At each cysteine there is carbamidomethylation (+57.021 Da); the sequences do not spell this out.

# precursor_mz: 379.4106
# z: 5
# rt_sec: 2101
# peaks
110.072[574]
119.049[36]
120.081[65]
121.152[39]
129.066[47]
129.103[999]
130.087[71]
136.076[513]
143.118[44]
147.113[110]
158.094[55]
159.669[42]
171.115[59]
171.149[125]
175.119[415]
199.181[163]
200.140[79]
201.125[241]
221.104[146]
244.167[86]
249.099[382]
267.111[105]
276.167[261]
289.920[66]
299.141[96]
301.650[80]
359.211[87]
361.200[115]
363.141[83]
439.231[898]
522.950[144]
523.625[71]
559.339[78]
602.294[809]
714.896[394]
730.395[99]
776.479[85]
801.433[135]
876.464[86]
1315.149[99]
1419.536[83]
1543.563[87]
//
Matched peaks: 110.072 Imm-H, 136.076 Imm-Y, 158.094 y1-NH3, 171.149 a2, 175.119 y1, 200.140 int(AK), 249.099 int(EH-H2O), 267.111 int(EH), 276.167 y2, 301.650 y4++, 439.231 y3, 602.294 y4, 714.896 y11++, 730.395 y5, 801.433 y6
Suggested sequence: VVEHNIRIMAKYYTR
Conf.: firm, 99%
Elemental formula: C85H137N25O22S | Calculated mass: 1892.0091 Da | Mass error: +4.0 ppm | Matched intensity: 60% | Cleavages seen: 7 of 14 | Protein: 26S proteasome non-ATPase regulatory subunit 12 (PSMD12, O00232) | Species: Homo sapiens | Measured neutral mass: 1892.017 Da

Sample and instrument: Organism of origin: Homo sapiens. Digestion: trypsin. Fragmentation = HCD.